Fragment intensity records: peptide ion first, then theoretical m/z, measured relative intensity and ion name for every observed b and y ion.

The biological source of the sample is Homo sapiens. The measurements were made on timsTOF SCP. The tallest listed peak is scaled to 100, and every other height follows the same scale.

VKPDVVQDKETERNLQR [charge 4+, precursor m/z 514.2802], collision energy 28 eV
228.171: 3.3 (b2)
343.706: 54.2 (y5²⁺)
440.250: 13.6 (b4)
458.752: 53.9 (y7²⁺)
523.273: 45.4 (y8²⁺)
530.305: 21.8 (y4)
539.319: 27.7 (b5)
587.320: 35.1 (y9²⁺)
644.834: 24.4 (y10²⁺)
686.406: 51.7 (y5)
708.863: 100.0 (y11²⁺)
758.397: 83.4 (y12²⁺)
807.932: 46.5 (y13²⁺)
865.445: 58.7 (y14²⁺)
913.971: 39.8 (y15²⁺)
916.496: 17.3 (y7)

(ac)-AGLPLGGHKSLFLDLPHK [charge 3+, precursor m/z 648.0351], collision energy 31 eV
284.160: 48.2 (b3)
381.213: 24.3 (b4)
608.340: 4.1 (b7)
781.440: 44.0 (b15²⁺)
781.446: 45.4 (y14²⁺)
829.967: 79.8 (b16²⁺)
829.972: 100.0 (y15²⁺)

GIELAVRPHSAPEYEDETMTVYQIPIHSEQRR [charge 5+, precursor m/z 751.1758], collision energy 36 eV
230.143: 3.7 (y3²⁺)
300.155: 30.2 (b3)
406.710: 67.3 (y6²⁺)
413.239: 37.5 (b4)
463.252: 18.8 (y7²⁺)
484.277: 33.1 (b5)
511.778: 98.8 (y8²⁺)
566.317: 44.9 (b11²⁺)
568.320: 44.1 (y9²⁺)
583.345: 25.7 (b6)
588.321: 29.8 (y4)
632.349: 46.1 (y10²⁺)
679.365: 42.0 (b13²⁺)
713.881: 100.0 (y11²⁺)
739.446: 23.3 (b7)
760.896: 85.3 (b14²⁺)
763.415: 38.4 (y12²⁺)
812.412: 28.2 (y6)
813.939: 35.5 (y13²⁺)
825.418: 40.8 (b15²⁺)
836.499: 25.3 (b8)
879.459: 35.1 (y14²⁺)
882.931: 25.3 (b16²⁺)
929.983: 28.6 (y15²⁺)
947.453: 40.8 (b17²⁺)
973.558: 38.0 (b9)
997.976: 33.1 (b18²⁺)
1022.549: 35.1 (y8)
1060.590: 30.6 (b10)
1063.497: 36.7 (b19²⁺)

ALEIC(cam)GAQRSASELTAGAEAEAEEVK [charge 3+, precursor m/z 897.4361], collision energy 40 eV
687.328: 55.7 (b13²⁺)
704.346: 75.2 (y6)
743.870: 100.0 (b14²⁺)
794.393: 89.7 (b15²⁺)
843.403: 49.5 (b8)
904.426: 96.9 (y8)
1032.484: 34.0 (y10)
1086.536: 27.8 (b10)
1103.521: 53.6 (y11)
1204.569: 58.7 (y12)